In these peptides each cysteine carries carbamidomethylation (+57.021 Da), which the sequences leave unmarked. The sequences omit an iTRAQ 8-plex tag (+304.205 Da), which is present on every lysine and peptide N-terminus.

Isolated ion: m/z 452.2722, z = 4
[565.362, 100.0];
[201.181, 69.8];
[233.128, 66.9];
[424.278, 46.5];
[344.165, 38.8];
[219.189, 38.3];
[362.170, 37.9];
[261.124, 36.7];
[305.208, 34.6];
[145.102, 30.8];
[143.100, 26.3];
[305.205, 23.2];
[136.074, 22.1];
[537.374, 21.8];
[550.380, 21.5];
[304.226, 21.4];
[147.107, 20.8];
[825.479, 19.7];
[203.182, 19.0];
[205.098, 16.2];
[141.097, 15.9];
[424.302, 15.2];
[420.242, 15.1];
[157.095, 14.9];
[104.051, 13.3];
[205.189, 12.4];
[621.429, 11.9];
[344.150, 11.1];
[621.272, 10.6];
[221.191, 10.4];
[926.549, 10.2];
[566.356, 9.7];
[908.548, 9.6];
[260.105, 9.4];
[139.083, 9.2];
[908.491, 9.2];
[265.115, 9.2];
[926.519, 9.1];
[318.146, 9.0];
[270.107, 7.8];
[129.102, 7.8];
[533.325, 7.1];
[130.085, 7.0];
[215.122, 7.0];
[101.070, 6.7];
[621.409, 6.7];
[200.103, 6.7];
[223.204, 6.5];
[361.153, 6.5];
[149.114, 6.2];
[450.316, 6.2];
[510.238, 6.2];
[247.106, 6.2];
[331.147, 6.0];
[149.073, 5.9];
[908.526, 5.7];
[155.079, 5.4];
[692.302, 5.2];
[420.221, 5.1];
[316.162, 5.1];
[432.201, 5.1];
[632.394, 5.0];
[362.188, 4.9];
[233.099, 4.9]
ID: FLPYTMQAVK (prob. 0.99)
Formula: C71[13C]14H136N18[15N]2O20S | Calculated monoisotopic mass: 1805.0371 Da | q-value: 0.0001 | Measured neutral mass: 1805.060 Da | Order not shown by the fragments: F1-L2, P3-Y4, M6-Q7, V9-K10
Fragment annotation: 550.380 [y(2)+] | 621.429 [y(3)+] | 565.362 [b(2)+] | 825.479 [b(4)+] | 926.519 [b(5)+] | 908.526 [b(5)-H2O+] | 424.278 [a(1)+] | 537.374 [a(2)+] | 361.153 [TMQ internal] | 362.170 [PYT internal] | 692.302 [PYTMQA internal] | 101.070 [Q immonium] | 104.051 [M immonium] | 136.074 [Y immonium]

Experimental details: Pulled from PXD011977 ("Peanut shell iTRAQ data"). Species sampled: Arachis hypogaea. The sample: run type: fraction series; material: shell; extract: high-pH reversed-phase peptide fraction; itraq channels: mixed treatment conditions. Peptides were produced with trypsin as the protease. These spectra were measured on TripleTOF 5600.